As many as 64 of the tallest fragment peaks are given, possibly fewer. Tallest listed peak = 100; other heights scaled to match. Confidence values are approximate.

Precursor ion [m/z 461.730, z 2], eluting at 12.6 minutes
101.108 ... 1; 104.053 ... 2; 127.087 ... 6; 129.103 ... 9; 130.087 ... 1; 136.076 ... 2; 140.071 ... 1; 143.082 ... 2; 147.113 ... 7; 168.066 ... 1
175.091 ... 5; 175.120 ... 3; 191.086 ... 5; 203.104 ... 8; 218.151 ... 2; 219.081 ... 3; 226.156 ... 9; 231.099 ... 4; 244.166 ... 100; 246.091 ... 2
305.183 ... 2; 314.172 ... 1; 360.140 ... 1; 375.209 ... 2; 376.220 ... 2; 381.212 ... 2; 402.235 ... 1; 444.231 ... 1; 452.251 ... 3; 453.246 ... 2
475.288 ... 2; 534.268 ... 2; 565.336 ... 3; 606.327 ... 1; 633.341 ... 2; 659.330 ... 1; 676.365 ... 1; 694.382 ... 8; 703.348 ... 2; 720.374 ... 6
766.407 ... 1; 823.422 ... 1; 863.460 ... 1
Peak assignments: 147.11 = y1 +K, 218.15 = y2 +A, 305.18 = y3 +S, 376.22 = y4 +A, 475.29 = y5 +V, 606.33 = y6 +M, 720.37 = y7 +N, 129.10 = y1-18, 130.09 = y1-17, 703.35 = y7-17, 175.09 = a2, 101.11 = immonium K, 104.05 = immonium M
Hits:
1) AMNMVASAK, probability 0.90
Mods: none | Molecular formula: C37H67N11O12S2 | Calculated mass: 921.4412 Da | Explained intensity: 19% | From protein: ATP synthase gamma chain (atpG, Q72E03) | Position in protein: 23-31 | Species: Nitratidesulfovibrio vulgaris | Order not shown by the fragments: A1-M2

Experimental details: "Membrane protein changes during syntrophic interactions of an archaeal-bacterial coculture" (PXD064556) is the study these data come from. Species listed for the study: Nitratidesulfovibrio vulgaris str. Hildenborough and Methanococcus maripaludis S2. Sample details: material: whole cells; medium: CCMA medium, anaerobic, 37 °C; time: stationary phase. For digestion, trypsin was used. Instrument used: Orbitrap Exploris 480. Fragmentation used: HCD.